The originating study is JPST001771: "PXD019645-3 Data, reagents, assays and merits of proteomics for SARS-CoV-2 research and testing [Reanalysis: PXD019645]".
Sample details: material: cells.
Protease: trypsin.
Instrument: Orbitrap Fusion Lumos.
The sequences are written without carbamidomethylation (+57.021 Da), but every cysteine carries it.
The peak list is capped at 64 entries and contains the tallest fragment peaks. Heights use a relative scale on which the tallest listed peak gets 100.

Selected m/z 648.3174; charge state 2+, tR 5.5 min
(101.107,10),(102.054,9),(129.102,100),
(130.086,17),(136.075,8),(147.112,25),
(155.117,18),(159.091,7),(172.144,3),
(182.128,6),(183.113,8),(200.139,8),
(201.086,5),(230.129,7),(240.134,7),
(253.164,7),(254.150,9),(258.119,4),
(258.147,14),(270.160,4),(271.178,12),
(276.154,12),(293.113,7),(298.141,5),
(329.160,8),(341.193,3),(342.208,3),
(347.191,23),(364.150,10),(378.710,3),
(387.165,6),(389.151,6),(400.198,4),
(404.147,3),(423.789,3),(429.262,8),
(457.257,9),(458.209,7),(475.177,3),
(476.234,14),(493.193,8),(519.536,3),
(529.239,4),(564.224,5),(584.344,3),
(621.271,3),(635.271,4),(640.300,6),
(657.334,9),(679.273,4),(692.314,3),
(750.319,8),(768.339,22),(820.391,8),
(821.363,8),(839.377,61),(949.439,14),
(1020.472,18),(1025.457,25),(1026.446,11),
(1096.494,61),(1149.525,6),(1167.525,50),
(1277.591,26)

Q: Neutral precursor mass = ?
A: In daltons, 1294.620, from (m/z − 1.00728) × 2.

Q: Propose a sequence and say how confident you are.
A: KAAWAEYEAEK [0.99]

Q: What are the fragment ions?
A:
ion	m/z
y1-H2O	129.102
y9	1096.494
y7	839.377
y10	1167.525
y8	1025.457
y1	147.112
y3	347.191
y6	768.339
b9	1020.472
y1-NH3	130.086
y2-H2O	258.147
b8	949.439
y4	476.234
b3	271.178
y2	276.154
a1	101.107
AEY internal	364.150
b3-NH3	254.150
b6	657.334
E immonium	102.054
b4	457.257
b2	200.139
AAW internal	329.160
b2-NH3	183.113
b7	820.391
y7-H2O	821.363
AEYE internal	493.193
Y immonium	136.075
a4	429.262
EY internal	293.113
W immonium	159.091
b3-H2O	253.164
b6-NH3	640.300
WAE internal	387.165
b2-H2O	182.128
b10	1149.525
AE internal	201.086
AAWA internal	400.198
a2	172.144

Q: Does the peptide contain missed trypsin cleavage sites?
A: 1 altogether: after K1.

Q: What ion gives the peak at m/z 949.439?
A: The peak at m/z 949.439 is assigned to b8, which represents the first 8 residues (KAAWAEYE), charge 1+.